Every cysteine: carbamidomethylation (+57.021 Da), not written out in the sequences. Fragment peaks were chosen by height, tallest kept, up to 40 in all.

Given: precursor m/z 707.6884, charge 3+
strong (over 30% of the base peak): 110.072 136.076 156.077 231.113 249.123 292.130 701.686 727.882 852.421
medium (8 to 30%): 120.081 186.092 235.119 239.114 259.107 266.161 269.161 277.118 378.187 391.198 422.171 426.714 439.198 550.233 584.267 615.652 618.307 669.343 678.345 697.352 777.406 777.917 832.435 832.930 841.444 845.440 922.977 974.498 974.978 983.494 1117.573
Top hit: EFYQVVHTHKPHFMALH, 99%
Modifications: none
Formula: C100H141N27O23S
Calculated mass: 2120.0414 Da
Precursor error: +0.9 ppm
Explained intensity: 93%
Backbone bonds with an ion: 11 of 16
Precursor neutral mass: 2120.043 Da
Residues whose order the peaks leave open: E1-F2, H7-T8, H9-K10, F13-A15
Assignments:
m/z 110.07: Imm-H
m/z 120.08: Imm-F
m/z 136.08: Imm-Y
m/z 156.08: y1
m/z 235.12: internal-PH
m/z 239.11: internal-HT
m/z 249.12: a2
m/z 259.11: b2-H2O
m/z 266.16: internal-HK
m/z 269.16: y2
m/z 277.12: b2
m/z 292.13: internal-YQ
m/z 378.19: y6++
m/z 391.20: internal-YQV
m/z 422.17: b3-H2O
m/z 426.71: y7++
m/z 439.20: internal-FYQ
m/z 550.23: b4-H2O
m/z 584.27: internal-PHFMA
m/z 615.65: y15+++
m/z 618.31: y5
m/z 669.34: y11-H2O++
m/z 678.35: y11++
m/z 697.35: internal-PHFMAL
m/z 701.69: precursor-H2O+++
m/z 727.88: y12++
m/z 777.41: y13++
m/z 832.44: y14-H2O++
m/z 832.93: y14-NH3++
m/z 841.44: y14++
m/z 852.42: y7
m/z 922.98: y15++
m/z 974.50: b16-H2O++
m/z 974.98: b16-NH3++
m/z 983.49: b16++
m/z 1117.57: y9

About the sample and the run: The sample material stems from Homo sapiens. The peptide ions were fragmented by HCD.